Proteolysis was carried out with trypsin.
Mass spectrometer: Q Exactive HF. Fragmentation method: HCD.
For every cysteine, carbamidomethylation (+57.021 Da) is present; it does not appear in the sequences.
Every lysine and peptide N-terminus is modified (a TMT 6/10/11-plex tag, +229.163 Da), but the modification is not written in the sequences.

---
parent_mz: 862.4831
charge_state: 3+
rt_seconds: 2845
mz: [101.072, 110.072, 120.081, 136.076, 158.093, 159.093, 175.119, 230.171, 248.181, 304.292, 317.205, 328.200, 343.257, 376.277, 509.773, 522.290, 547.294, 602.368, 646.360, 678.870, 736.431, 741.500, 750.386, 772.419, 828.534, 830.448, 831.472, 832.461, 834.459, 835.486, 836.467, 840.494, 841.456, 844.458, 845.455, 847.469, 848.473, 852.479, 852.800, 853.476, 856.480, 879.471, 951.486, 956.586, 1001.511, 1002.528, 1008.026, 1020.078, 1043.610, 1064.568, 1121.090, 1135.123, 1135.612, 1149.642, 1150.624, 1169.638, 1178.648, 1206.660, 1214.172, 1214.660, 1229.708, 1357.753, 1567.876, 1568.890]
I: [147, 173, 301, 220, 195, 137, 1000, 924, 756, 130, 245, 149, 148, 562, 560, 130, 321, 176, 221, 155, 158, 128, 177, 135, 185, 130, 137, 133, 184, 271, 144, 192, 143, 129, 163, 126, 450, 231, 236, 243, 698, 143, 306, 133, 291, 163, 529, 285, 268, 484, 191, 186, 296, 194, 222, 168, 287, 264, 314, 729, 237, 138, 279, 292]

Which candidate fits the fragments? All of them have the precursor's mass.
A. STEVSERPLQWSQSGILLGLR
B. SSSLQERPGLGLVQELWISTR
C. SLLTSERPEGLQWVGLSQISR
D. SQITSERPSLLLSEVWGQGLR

The answer is A, STEVSERPLQWSQSGILLGLR. How many b and y ions does each candidate match? 19 for A, 5 for B, 3 for C and 4 for D.

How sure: high
Ion assignments:
175.119,y1
230.171,whole tag
856.480,precursor-H2O^3
509.773,b7^2
1008.026,b16^2
1064.568,b17^2
547.294,b3
951.486,b15^2
1568.890,y14 isotope
1001.511,b7-NH3
1020.078,y18^2
1567.876,y14
1043.610,y10
317.205,b1
1229.708,y11
646.360,b4
158.093,y1-NH3
1135.123,y20^2
828.534,y8
678.870,b10^2
328.200,y3-NH3
101.072,immonium Q
879.471,b13^2
1357.753,y12
159.093,immonium W
956.586,y9
741.500,y7